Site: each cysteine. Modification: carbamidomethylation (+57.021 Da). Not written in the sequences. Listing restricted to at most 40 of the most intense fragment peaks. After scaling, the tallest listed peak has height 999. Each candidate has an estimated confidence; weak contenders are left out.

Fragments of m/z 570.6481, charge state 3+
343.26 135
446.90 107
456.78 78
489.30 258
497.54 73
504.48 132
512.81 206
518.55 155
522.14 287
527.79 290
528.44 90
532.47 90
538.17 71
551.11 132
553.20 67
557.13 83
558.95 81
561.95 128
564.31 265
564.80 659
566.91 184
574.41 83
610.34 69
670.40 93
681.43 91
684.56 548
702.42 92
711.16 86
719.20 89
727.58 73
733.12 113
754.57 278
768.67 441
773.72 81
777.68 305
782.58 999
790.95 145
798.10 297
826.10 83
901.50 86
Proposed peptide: RPPSTAAKSERGEPVK, probability 99%
Mods: none; Monoisotopic mass: 1708.9220 Da; Share of listed intensity explained: 48%; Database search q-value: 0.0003; Protein: Microtubule-associated protein (LOC110082048, A0ABM5GRP7); Order not fixed by the main ion series: P2-A6, S9-E13
Assignments: y3 343.26; b13+++ 456.78; b10-H2O++ 504.48; b15+++ or b5-NH3 522.14; y10++ 551.11; p-H2O+++ 564.80; b6 610.34; b7 681.43; b13++ 684.56; b14++ 733.12; y15++ 777.68; b15++ 782.58; y8 901.50

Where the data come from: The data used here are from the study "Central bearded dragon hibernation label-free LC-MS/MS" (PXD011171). Taxonomy: Pogona vitticeps. The protein sample was treated with trypsin for digestion. Tandem mass spectra were obtained on Orbitrap Fusion Lumos. MS2 resolution: low (0.5 m/z tolerance).